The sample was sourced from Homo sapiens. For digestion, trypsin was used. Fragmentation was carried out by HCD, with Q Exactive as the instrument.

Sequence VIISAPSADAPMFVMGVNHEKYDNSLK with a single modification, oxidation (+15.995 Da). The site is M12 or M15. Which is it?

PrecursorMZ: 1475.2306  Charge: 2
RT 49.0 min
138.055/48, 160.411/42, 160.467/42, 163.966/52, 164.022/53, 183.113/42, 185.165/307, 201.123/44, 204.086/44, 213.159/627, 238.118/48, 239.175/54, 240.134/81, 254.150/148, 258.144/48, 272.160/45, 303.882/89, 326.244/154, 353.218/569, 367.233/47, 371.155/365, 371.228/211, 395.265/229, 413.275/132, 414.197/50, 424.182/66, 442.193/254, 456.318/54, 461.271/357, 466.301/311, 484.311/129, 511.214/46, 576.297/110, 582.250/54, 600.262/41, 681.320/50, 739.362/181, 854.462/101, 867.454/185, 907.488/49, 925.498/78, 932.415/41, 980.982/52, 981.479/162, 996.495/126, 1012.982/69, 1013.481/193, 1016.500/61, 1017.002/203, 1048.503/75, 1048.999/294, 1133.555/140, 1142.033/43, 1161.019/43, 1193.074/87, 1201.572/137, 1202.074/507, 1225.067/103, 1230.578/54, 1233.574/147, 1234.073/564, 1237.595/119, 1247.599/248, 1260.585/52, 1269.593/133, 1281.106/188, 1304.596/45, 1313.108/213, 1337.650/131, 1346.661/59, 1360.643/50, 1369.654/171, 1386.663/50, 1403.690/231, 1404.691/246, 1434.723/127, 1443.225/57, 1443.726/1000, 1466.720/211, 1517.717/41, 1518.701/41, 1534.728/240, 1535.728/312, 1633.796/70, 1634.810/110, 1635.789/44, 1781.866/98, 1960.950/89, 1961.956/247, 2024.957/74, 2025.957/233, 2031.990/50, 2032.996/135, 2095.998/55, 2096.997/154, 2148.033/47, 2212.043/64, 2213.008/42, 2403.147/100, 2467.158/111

The modification resides on M12; written in full, VIISAPSADAPM(+15.99)FVMGVNHEKYDNSLK. Localization to M12 is in line with y13 at 1534.728 and y14 at 1633.796; localization to M15 is not.

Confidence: 99%
Explained peaks: [(461.27, "y4"), (576.30, "y5"), (739.36, "y6"), (867.45, "y7"), (996.50, "y8"), (1133.56, "y9"), (1247.60, "y10"), (1346.66, "y11"), (1403.69, "y12"), (1534.73, "y13"), (1633.80, "y14"), (2024.96, "y17"), (1012.98, "y17++"), (2096.00, "y18"), (1048.50, "y18++"), (1233.57, "y22++"), (213.16, "b2"), (326.24, "b3"), (413.28, "b4"), (484.31, "b5"), (854.46, "b9"), (925.50, "b10"), (1230.58, "y10-NH3"), (1386.66, "y12-NH3"), (1960.95, "y17-CH4SO"), (980.98, "y17-CH4SO++"), (2031.99, "y18-CH4SO"), (1016.50, "y18-CH4SO++"), (1201.57, "y22-CH4SO++"), (1225.07, "y22-NH3++"), (1260.59, "y23-NH3++"), (1360.64, "y25-NH3++"), (395.27, "b4-H2O"), (466.30, "b5-H2O"), (907.49, "b10-H2O"), (185.17, "a2"), (456.32, "a5"), (1443.23, "parent-CH4SO++"), (1466.72, "parent-NH3++"), (254.15, "ISA-H2O internal"), (272.16, "ISA internal"), (371.16, "PSAD internal"), (442.19, "PSADA internal"), (1404.69, "y12 13C"), (1535.73, "y13 13C"), (1634.81, "y14 13C")]